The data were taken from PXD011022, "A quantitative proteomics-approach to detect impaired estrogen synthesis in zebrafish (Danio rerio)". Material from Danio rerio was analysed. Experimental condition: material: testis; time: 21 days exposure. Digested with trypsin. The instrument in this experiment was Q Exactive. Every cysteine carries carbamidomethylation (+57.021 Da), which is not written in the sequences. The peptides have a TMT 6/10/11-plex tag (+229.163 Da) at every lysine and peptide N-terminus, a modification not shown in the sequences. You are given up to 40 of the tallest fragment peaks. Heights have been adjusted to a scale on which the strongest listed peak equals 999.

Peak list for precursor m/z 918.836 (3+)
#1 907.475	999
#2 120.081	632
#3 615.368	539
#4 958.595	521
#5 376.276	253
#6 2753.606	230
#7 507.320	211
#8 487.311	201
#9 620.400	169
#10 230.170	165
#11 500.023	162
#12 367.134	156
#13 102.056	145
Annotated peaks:
376.276,y1
507.320,y2
620.400,y3
958.595,y6
487.311,b3
615.368,b4
907.475,b6
102.056,immonium E
120.081,immonium F
230.170,intact tag
Interpretation: GSLQYEFASEILQTPIQLMK (confidence 0.45); or GSLQYEFASEILQTPLQLMK (confidence 0.45)
The sequence fits with Ile and with Leu.
Measured neutral mass: 2753.486 Da